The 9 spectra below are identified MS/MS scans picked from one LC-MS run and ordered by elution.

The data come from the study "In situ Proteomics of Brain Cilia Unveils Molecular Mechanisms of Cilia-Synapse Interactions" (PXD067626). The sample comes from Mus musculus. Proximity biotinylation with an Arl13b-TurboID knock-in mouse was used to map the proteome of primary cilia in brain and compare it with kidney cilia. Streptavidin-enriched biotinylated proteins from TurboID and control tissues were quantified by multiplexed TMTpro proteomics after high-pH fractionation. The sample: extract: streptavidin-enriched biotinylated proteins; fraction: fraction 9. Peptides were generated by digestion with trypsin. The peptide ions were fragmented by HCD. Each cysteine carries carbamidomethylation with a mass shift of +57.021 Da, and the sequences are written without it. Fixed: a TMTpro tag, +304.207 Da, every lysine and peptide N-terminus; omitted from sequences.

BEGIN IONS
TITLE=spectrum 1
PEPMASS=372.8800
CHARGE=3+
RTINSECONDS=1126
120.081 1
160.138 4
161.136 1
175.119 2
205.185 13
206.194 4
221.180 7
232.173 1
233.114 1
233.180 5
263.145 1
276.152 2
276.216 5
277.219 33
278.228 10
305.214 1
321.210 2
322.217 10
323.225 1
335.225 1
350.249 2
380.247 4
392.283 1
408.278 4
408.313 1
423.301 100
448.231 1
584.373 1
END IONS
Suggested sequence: GLGHSWR [90%]
Elemental formula: C44[13C]7H78N14[15N]2O12
Protein: Metabotropic glycine receptor (Gpr158, Q8C419)
Organism: Mus musculus
Measured neutral mass: 1115.618 Da
Stretches of unproven order: G1-H4, S5-W6
Ions assigned: 175.119 -> y1, 305.214 -> tag ion, 448.231 -> y3

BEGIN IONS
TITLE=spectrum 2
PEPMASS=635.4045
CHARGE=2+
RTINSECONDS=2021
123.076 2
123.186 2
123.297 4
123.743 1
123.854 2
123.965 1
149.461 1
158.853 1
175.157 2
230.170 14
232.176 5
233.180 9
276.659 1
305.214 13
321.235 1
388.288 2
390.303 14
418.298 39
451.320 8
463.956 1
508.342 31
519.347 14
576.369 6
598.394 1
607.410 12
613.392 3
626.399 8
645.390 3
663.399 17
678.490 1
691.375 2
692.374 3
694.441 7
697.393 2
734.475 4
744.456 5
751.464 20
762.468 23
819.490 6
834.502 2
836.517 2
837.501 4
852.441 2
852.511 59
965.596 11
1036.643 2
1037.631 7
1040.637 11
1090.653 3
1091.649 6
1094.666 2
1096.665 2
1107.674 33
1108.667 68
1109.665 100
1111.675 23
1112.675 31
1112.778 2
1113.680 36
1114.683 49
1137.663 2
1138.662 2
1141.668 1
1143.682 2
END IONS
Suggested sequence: ITGSVGK [99%]
Elemental formula: C44[13C]14H102N10[15N]4O16
Protein: Intermembrane lipid transfer protein VPS13C (Vps13c, Q8BX70)
Organism: Mus musculus
Measured neutral mass: 1268.794 Da
Stretches of unproven order: none
Ions assigned: 852.511 -> y6, 418.298 -> b1, 508.342 -> y2, 762.468 -> b5, 751.464 -> y5, 663.399 -> b4, 390.303 -> a1, 519.347 -> b2, 305.214 -> tag ion, 607.410 -> y3, 626.399 -> parent-H2O 2+, 451.320 -> y1, 694.441 -> y4, 819.490 -> b6, 576.369 -> b3, 744.456 -> b5-H2O, 734.475 -> a5, 645.390 -> b4-H2O, 834.502 -> y6-H2O

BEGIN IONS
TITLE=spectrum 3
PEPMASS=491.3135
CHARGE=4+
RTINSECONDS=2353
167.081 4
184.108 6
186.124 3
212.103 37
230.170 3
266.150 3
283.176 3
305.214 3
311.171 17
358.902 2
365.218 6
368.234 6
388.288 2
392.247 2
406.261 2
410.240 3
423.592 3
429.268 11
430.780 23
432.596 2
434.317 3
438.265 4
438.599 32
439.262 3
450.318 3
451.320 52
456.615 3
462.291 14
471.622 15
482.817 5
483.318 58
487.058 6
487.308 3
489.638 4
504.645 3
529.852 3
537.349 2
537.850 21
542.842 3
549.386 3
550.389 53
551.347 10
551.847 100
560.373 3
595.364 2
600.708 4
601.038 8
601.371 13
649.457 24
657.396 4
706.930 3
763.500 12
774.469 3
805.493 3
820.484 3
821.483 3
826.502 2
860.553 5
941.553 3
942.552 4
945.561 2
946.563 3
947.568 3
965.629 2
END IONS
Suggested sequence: KLDHPNVVK [99%]
Elemental formula: C71[13C]21H155N17[15N]6O22
Protein: Calcium/calmodulin-dependent protein kinase kinase 2 (Camkk2, Q8C078)
Organism: Mus musculus
Measured neutral mass: 1961.225 Da
Stretches of unproven order: K1-D3
Ions assigned: 551.847 -> b4 2+, 483.318 -> b3 2+, 550.389 -> y2, 451.320 -> y1, 212.103 -> internal PN, 438.599 -> b6 3+, 649.457 -> y3, 430.780 -> y5 2+, 311.171 -> internal PNV, 471.622 -> b7 3+, 763.500 -> y4, 368.234 -> b4 3+, 487.058 -> parent-NH3 4+, 184.108 -> internal PN-CO, 860.553 -> y5, 657.396 -> b6 2+, 487.308 -> parent-NH3 4+ 13C, 305.214 -> tag ion, 410.240 -> internal PNVV, 542.842 -> b4-H2O 2+, 504.645 -> b8 3+, 706.930 -> b7 2+, 965.629 -> b3

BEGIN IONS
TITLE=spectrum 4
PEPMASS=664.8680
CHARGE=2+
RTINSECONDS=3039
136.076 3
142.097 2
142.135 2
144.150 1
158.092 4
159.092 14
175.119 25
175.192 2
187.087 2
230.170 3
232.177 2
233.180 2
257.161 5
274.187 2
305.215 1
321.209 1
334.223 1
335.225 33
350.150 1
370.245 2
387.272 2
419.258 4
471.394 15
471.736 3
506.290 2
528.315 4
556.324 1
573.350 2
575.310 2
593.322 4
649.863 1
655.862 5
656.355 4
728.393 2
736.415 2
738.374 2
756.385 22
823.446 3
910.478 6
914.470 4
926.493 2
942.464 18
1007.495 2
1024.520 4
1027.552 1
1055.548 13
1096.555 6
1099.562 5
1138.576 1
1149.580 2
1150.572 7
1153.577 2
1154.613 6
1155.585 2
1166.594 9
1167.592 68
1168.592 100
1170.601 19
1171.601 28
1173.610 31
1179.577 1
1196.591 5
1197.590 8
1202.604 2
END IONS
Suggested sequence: NSSYWLVR [99%]
Elemental formula: C55[13C]7H94N14[15N]2O16
Protein: Huntingtin (Htt, P42859)
Organism: Mus musculus
Measured neutral mass: 1327.721 Da
Stretches of unproven order: none
Ions assigned: 175.119 -> y1, 756.385 -> b4, 942.464 -> b5, 159.092 -> imm W, 1055.548 -> b6, 1154.613 -> b7, 910.478 -> y7, 257.161 -> y2-NH3, 655.862 -> parent-H2O 2+, 593.322 -> b3, 656.355 -> parent-NH3 2+, 914.470 -> a5, 419.258 -> b1, 158.092 -> y1-NH3, 823.446 -> y6, 136.076 -> imm Y, 370.245 -> y3-NH3, 728.393 -> a4, 738.374 -> b4-H2O, 387.272 -> y3, 575.310 -> b3-H2O, 573.350 -> y4, 274.187 -> y2, 736.415 -> y5, 506.290 -> b2, 556.324 -> y4-NH3, 1027.552 -> a6, 305.215 -> tag ion

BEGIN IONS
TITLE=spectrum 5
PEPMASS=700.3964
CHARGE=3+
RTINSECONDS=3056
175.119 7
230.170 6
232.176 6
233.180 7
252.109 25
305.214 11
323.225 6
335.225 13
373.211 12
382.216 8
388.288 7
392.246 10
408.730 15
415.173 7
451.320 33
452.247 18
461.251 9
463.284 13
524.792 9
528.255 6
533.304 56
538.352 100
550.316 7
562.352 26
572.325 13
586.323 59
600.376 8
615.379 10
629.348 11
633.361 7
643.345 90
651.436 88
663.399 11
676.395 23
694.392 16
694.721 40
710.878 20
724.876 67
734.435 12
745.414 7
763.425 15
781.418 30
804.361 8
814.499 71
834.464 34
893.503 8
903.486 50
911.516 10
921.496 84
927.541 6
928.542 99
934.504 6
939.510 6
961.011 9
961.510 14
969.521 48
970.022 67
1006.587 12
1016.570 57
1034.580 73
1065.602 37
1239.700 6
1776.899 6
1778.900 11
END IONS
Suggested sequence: SAVNSASIHNYLSK [99%]
Elemental formula: C80[13C]14H153N21[15N]4O28
Protein: Neuroblastoma amplified sequence (Nbas, E9Q411)
Organism: Mus musculus
Measured neutral mass: 2098.167 Da
Stretches of unproven order: none
Ions assigned: 538.352 -> y2, 928.542 -> y5, 643.345 -> b10 2+, 651.436 -> y3, 921.496 -> b7, 1034.580 -> b8, 814.499 -> y4, 724.876 -> b11 2+, 586.323 -> b9 2+, 1016.570 -> b8-H2O, 533.304 -> y6 2+, 903.486 -> b7-H2O, 694.721 -> parent-NH3 3+, 1065.602 -> y6, 834.464 -> b6, 451.320 -> y1, 781.418 -> b12 2+, 562.352 -> b3, 252.109 -> internal HN, 676.395 -> b4, 694.392 -> parent-H2O 3+, 763.425 -> b5, 463.284 -> b2, 1006.587 -> a8, 305.214 -> tag ion, 392.246 -> b1, 911.516 -> y5-NH3, 524.792 -> y6-NH3 2+, 893.503 -> a7, 745.414 -> b5-H2O, 415.173 -> internal HNY, 633.361 -> y8 2+, 528.255 -> internal IHNY

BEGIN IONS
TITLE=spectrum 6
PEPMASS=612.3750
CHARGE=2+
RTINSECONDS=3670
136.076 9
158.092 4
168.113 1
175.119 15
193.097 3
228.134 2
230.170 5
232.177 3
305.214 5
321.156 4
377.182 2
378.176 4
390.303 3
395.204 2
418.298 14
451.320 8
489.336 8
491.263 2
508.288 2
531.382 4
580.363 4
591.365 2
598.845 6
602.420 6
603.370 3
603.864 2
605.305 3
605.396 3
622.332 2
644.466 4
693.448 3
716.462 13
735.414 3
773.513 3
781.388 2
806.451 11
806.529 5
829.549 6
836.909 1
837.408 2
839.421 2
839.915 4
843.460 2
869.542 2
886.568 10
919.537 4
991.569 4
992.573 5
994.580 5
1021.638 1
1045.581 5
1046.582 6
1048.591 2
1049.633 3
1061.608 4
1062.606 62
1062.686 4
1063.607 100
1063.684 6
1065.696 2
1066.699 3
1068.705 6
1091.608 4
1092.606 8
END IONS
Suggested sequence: LAINLGYR [99%]
Elemental formula: C50[13C]7H95N13[15N]2O14
Protein: 1,5-anhydro-D-fructose reductase (Akr1e2, Q9DCT1)
Organism: Mus musculus
Measured neutral mass: 1222.735 Da
Stretches of unproven order: none
Ions assigned: 175.119 -> y1, 418.298 -> b1, 716.462 -> b4, 806.451 -> y7, 886.568 -> b6, 136.076 -> imm Y, 489.336 -> b2, 602.420 -> b3, 829.549 -> b5, 305.214 -> tag ion, 158.092 -> y1-NH3, 378.176 -> y3-NH3, 321.156 -> y2-NH3, 603.370 -> parent-H2O 2+, 735.414 -> y6, 390.303 -> a1, 1049.633 -> b7, 605.305 -> y5-NH3, 622.332 -> y5, 395.204 -> y3, 508.288 -> y4, 603.864 -> parent-NH3 2+, 869.542 -> b6-NH3, 491.263 -> y4-NH3, 1021.638 -> a7

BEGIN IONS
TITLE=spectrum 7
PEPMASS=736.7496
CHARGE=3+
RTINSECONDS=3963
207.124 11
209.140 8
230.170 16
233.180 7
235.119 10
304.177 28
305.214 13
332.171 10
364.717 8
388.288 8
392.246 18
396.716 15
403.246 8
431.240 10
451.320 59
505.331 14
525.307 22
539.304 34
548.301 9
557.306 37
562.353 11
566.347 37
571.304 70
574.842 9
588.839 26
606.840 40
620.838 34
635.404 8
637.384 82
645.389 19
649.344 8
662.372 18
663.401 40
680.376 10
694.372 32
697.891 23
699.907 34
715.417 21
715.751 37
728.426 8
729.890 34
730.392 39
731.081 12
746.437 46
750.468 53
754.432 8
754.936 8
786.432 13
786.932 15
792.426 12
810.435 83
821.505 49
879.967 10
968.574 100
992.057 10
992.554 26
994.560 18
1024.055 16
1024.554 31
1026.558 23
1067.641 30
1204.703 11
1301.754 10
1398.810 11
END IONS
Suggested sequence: SLGTM[Oxidation]PPHVFAIADK [99%]
Elemental formula: C88[13C]14H164N20[15N]4O27S
Protein: Unconventional myosin-VI (Myo6, Q64331)
Organism: Mus musculus
Measured neutral mass: 2207.227 Da
Stretches of unproven order: none
Ions assigned: 968.574 -> y6, 810.435 -> b5, 637.384 -> y3, 571.304 -> b8 2+, 451.320 -> y1, 750.468 -> y4, 821.505 -> y5, 746.437 -> b5-CH4SO, 663.401 -> b4, 730.392 -> b11 2+ 13C, 566.347 -> y2, 715.751 -> parent-CH4SO 3+ 13C, 729.890 -> b11 2+, 620.838 -> b9 2+, 699.907 -> y10 2+, 694.372 -> b10 2+, 1067.641 -> y7, 715.417 -> parent-CH4SO 3+, 645.389 -> b4-H2O, 392.246 -> b1, 786.932 -> b12 2+ 13C, 505.331 -> b2, 786.432 -> b12 2+, 305.214 -> tag ion, 731.081 -> parent-NH3 3+, 792.426 -> b5-H2O, 562.353 -> b3, 1398.810 -> y10, 207.124 -> internal PH-CO, 1204.703 -> y8, 1301.754 -> y9, 431.240 -> internal PPHV, 235.119 -> internal PH, 332.171 -> internal PPH, 649.344 -> internal PPHVFA, 635.404 -> a4

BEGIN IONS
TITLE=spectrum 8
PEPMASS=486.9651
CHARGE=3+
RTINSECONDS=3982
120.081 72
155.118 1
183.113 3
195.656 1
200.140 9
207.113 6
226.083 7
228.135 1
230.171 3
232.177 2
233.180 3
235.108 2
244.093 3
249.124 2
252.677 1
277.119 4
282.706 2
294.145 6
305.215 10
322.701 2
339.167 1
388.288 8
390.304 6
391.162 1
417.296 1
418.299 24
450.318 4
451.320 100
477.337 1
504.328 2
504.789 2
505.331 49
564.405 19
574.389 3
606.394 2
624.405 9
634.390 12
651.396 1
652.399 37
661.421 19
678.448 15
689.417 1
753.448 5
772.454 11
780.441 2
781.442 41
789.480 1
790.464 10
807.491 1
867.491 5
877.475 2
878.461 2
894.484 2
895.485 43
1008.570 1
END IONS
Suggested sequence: ISFENLK [99%]
Elemental formula: C55[13C]14H113N11[15N]4O18
Protein: Cullin-5 (Cul5, Q9D5V5)
Organism: Mus musculus
Measured neutral mass: 1457.873 Da
Stretches of unproven order: none
Ions assigned: 451.320 -> y1, 120.081 -> imm F, 505.331 -> b2, 895.485 -> b5, 781.442 -> b4, 652.399 -> b3, 418.299 -> b1, 661.421 -> y3-NH3, 564.405 -> y2, 678.448 -> y3, 634.390 -> b3-H2O, 305.215 -> tag ion, 790.464 -> y4-NH3, 624.405 -> a3, 200.140 -> internal NL-CO, 226.083 -> internal EN-H2O, 207.113 -> internal SF-CO, 390.304 -> a1, 753.448 -> a4, 867.491 -> a5, 277.119 -> internal FE, 244.093 -> internal EN, 282.706 -> y2 2+, 235.108 -> internal SF, 877.475 -> b5-H2O, 249.124 -> internal FE-CO, 878.461 -> b5-NH3, 228.135 -> internal NL, 477.337 -> a2, 807.491 -> y4, 789.480 -> y4-H2O, 391.162 -> internal FEN, 1008.570 -> b6

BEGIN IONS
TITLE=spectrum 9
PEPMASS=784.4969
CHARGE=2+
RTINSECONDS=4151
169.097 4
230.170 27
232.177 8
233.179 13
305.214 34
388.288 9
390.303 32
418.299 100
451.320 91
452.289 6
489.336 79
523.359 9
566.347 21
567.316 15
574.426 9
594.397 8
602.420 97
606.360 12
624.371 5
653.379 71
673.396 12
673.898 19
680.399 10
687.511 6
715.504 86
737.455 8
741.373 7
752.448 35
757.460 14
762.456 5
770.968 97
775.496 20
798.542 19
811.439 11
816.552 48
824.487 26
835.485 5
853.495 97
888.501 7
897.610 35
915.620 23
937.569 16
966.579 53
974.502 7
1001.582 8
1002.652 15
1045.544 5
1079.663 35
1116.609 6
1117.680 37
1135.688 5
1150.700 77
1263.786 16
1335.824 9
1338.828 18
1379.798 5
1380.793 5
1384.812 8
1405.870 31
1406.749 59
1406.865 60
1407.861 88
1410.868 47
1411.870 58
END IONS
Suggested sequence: IALITVSDK [99%]
Elemental formula: C59[13C]14H128N12[15N]4O20
Protein: Protocadherin 9 (Pcdh9, F8VPK8)
Organism: Mus musculus
Measured neutral mass: 1566.979 Da
Stretches of unproven order: none
Ions assigned: 418.299 -> b1, 853.495 -> y5, 602.420 -> b3, 451.320 -> y1, 715.504 -> b4, 489.336 -> b2, 1150.700 -> y8, 653.379 -> y3, 966.579 -> y6, 816.552 -> b5, 1117.680 -> b8, 752.448 -> y4, 1079.663 -> y7, 897.610 -> b6-H2O, 305.214 -> tag ion, 390.303 -> a1, 915.620 -> b6, 566.347 -> y2, 775.496 -> parent-H2O 2+, 798.542 -> b5-H2O, 1002.652 -> b7, 574.426 -> a3, 687.511 -> a4, 835.485 -> y5-H2O